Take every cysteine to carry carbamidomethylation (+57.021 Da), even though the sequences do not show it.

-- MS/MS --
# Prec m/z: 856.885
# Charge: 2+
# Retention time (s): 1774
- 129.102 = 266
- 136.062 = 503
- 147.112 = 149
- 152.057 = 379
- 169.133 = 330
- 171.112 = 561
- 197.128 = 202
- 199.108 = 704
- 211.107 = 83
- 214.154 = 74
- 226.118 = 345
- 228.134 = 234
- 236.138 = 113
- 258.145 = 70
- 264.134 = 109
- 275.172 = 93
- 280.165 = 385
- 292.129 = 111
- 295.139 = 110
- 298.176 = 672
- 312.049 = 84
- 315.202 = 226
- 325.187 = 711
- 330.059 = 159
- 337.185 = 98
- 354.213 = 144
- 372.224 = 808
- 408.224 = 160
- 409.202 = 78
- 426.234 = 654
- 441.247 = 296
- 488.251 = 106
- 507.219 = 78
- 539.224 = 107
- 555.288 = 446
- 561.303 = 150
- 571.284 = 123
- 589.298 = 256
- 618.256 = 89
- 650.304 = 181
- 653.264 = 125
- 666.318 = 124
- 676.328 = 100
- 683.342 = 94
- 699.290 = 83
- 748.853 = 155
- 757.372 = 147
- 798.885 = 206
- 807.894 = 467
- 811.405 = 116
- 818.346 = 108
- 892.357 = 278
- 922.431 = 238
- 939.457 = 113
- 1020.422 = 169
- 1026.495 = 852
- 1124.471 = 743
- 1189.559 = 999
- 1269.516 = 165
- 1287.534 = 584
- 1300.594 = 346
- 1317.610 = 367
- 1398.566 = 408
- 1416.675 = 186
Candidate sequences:
* TPVQYSQQQNS[Phospho]PQK	0.99
Mods: phosphorylation on S11; Chemical formula: C69H110N21O28P; Matched intensity: 81%; Backbone bonds with an ion: 10 of 13; Precursor neutral mass: 1711.755 Da; Residues whose order the peaks leave open: T1-P2
Ions assigned:
129.102,y1-H2O
147.112,y1
169.133,internal PV-CO
171.112,a2
197.128,internal PV
199.108,b2
226.118,internal PQ
228.134,internal VQ
258.145,y2-NH3
264.134,internal QY-CO
275.172,y2
280.165,b3-H2O
292.129,internal QY
298.176,b3
325.187,internal PVQ
354.213,y3-H2O
372.224,y3
408.224,b4-H2O
426.234,b4
441.247,y4-H3PO4
488.251,internal PVQY
507.219,internal QYSQ
539.224,y4
555.288,y5-H3PO4
561.303,a5
571.284,b5-H2O
589.298,b5
653.264,y5
676.328,b6
683.342,y6-H3PO4
699.290,y11-H2O++
757.372,y13-H3PO4++
807.894,parent-H3PO4++
811.405,y7-H3PO4
892.357,y7-NH3
939.457,y8-H3PO4
1020.422,y8-NH3
1026.495,y9-H3PO4
1124.471,y9
1189.559,y10-H3PO4
1269.516,y10-H2O
1287.534,y10
1317.610,y11-H3PO4
1398.566,y11-NH3
1416.675,y12-H3PO4

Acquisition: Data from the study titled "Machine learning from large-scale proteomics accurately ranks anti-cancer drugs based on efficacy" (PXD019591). Source organism: Homo sapiens. Sample details: material: cancer cell line. Digestion enzyme: trypsin. The instrument was Q Exactive Plus.